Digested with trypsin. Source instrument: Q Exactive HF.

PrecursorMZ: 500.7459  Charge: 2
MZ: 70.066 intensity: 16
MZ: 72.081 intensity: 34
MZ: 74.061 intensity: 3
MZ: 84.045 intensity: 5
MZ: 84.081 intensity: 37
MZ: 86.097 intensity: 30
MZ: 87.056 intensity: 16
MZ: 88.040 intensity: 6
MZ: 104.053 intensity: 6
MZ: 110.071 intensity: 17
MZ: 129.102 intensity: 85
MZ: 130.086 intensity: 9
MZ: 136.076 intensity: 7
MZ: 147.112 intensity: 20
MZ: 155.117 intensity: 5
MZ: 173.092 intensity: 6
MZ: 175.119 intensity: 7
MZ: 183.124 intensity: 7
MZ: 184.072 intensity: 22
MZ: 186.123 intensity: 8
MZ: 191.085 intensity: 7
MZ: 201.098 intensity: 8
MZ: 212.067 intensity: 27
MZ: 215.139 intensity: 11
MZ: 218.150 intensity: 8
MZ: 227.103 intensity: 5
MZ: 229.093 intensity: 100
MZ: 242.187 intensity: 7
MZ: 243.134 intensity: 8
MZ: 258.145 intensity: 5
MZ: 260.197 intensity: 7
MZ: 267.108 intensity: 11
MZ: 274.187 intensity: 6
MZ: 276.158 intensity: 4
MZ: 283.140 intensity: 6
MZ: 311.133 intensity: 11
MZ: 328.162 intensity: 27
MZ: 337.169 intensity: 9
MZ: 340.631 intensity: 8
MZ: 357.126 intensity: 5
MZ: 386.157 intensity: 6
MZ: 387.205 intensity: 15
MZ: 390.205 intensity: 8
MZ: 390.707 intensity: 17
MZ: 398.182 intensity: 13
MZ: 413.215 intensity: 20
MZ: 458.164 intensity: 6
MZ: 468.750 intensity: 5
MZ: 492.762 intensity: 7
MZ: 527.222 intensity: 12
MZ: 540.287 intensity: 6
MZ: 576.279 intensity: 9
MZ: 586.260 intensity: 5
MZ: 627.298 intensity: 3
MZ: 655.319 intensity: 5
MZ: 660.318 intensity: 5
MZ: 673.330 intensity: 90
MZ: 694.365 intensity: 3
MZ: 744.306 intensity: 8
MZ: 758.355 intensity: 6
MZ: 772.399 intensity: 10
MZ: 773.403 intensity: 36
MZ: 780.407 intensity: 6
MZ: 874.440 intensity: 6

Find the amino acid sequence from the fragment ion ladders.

The precursor ion (m/z 500.7459, charge 2+) has a neutral mass of 999.477 Da.

y series read C-terminus first; origin at water plus a proton (19.018):
y1 147.112: +128.094 = K
y2 276.158: +129.046 = E
y3 413.215: +137.057 = H
y4 576.279: +163.064 = Y
y5 673.330: +97.051 = P
y6 772.399: +99.069 = V
Gap between the last y ion and the whole peptide (MH+): 228.09 = a gap that may be M + P, or N + N (this step gives no order)

In the b series, reading runs from the N-terminus and begins at a proton (1.007):
b2 229.093: +228.086 = a gap that may be M + P, or N + N (this step gives no order)
b3 328.162: +99.069 = V

Result: (228.086 Da)VPYHEK, incomplete where a mass is shown.

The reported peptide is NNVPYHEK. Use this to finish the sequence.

228.086: NN, 228.086 by calculation
The whole peptide comes to 999.477 Da, against 999.477 measured.

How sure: 99%
Fragment annotation:
* 147.112 = y1
* 276.158 = y2
* 413.215 = y3
* 576.279 = y4
* 673.330 = y5
* 337.169 = y5++
* 772.399 = y6
* 229.093 = b2
* 328.162 = b3
* 129.102 = y1-H2O
* 130.086 = y1-NH3
* 258.145 = y2-H2O
* 655.319 = y5-H2O
* 212.067 = b2-NH3
* 311.133 = b3-NH3
* 87.056 = a1
* 201.098 = a2
* 267.108 = internal-HE
* 398.182 = internal-PYH
* 527.222 = internal-PYHE
* 70.066 = Imm-P
* 72.081 = Imm-V
* 84.045 = Imm-E-H2O
* 84.081 = Imm-K-NH3
* 110.071 = Imm-H
* 136.076 = Imm-Y